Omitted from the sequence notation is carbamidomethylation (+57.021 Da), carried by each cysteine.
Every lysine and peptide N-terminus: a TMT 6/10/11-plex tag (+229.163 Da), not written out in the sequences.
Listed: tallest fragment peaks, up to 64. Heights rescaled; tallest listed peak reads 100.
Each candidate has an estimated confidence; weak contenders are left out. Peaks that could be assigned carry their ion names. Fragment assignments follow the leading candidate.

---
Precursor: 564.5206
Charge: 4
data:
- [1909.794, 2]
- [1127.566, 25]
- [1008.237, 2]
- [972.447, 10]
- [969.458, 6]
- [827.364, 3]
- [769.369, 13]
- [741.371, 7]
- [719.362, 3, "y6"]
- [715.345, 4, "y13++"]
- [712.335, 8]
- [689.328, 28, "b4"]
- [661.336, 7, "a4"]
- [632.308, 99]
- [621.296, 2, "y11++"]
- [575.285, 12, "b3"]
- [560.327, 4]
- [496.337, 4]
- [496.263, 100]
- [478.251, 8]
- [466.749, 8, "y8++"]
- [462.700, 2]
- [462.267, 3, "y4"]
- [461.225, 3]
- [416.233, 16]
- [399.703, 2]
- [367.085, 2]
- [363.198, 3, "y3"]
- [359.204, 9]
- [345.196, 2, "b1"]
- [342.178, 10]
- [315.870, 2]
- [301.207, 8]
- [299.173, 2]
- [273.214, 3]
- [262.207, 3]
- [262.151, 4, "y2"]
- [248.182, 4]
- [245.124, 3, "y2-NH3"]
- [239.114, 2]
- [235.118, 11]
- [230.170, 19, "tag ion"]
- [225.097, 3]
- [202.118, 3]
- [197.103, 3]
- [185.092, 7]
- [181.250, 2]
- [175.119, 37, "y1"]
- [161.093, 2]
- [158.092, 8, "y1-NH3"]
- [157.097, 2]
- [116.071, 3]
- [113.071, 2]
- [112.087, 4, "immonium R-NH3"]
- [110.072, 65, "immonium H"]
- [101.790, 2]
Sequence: DTENHTSHGDGRQEVTSR - secure
Formula: C86[13C]4H144N31[15N]O36 | Calculated mass: 2254.0526 Da | Bonds covered: 11 of 17 | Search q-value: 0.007 | Taxon: Homo sapiens | Residues the ladder does not order: T2-E3, T6-S7, H8-D10, G11-R12, Q13-E14

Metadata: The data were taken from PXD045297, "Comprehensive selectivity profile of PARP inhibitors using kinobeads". Species of origin: Homo sapiens. Conditions of this sample: material: lysate mix of HEK293, K-562, HepG2 cells and placenta; method: kinobeads pull-down, TMT labelled. The digesting enzyme was trypsin.